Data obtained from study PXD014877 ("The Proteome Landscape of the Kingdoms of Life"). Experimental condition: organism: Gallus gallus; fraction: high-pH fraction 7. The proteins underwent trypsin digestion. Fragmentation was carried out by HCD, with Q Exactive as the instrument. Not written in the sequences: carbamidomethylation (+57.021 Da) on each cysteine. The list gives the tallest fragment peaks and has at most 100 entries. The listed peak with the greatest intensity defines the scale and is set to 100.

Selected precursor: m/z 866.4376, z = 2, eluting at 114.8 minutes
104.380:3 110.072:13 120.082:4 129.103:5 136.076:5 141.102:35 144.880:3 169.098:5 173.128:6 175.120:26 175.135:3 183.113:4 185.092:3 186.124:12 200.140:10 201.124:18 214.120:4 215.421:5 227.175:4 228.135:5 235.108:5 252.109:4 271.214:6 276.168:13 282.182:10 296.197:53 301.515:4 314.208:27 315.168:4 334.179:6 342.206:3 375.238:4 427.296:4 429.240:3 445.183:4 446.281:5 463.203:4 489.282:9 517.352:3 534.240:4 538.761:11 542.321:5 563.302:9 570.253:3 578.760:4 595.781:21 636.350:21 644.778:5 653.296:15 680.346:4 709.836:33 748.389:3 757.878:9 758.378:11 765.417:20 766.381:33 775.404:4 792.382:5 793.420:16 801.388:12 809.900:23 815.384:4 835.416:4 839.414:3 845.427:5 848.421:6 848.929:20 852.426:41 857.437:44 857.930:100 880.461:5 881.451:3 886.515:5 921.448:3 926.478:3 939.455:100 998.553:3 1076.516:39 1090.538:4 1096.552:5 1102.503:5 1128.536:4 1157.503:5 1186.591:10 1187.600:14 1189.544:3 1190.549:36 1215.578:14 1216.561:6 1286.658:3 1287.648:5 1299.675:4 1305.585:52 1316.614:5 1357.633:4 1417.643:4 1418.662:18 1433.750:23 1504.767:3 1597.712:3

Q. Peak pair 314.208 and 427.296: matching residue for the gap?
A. Observed 113.088, residue mass 113.084, matched to leucine or isoleucine (L/I).

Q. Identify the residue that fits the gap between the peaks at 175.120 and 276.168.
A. The match is threonine (T): gap 101.048, residue mass 101.048.

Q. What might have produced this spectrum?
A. LSLLDNHSSEFNVTR, confident, 99%

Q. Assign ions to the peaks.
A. 175.120 y1 +R, 276.168 y2 +T, 375.238 y3 +V, 489.282 y4 +N, 636.350 y5 +F, 852.426 y7 +SE, 939.455 y8 +S, 1076.516 y9 +H, 538.761 y9^2, 1190.549 y10 +N, 595.781 y10^2, 1305.585 y11 +D, 653.296 y11^2, 1418.662 y12 +L, 709.836 y12^2, 766.381 y13^2 +L, 809.900 y14^2 +S, 201.124 b2 +LS, 314.208 b3 +L, 427.296 b4 +L, 542.321 b5 +D, 793.420 b7 +NH, 880.461 b8 +S, 1357.633 b12, 921.448 y8-H2O, 644.778 y11-NH3^2, 757.878 y13-NH3^2, 801.388 y14-NH3^2, 183.113 b2-H2O, 296.197 b3-H2O, 775.404 b7-H2O, 173.128 a2, 857.437 precursor-H2O^2, 857.930 precursor-NH3^2, 186.124 internal NV-CO, 214.120 internal NV, 227.175 internal LL, 252.109 internal NH, 315.168 internal NVT, 342.206 internal LLD, 110.072 imm H, 120.082 imm F, 758.378 y13-NH3^2 iso1

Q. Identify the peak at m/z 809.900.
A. The peak at m/z 809.900 comes from y14^2, that is, the last 14 residues (SLLDNHSSEFNVTR), charge 2+.

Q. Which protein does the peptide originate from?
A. Lon protease homolog, mitochondrial (LONP1, A0A1D5NYJ2, Gallus gallus), residues 425 to 439.

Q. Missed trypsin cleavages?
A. None.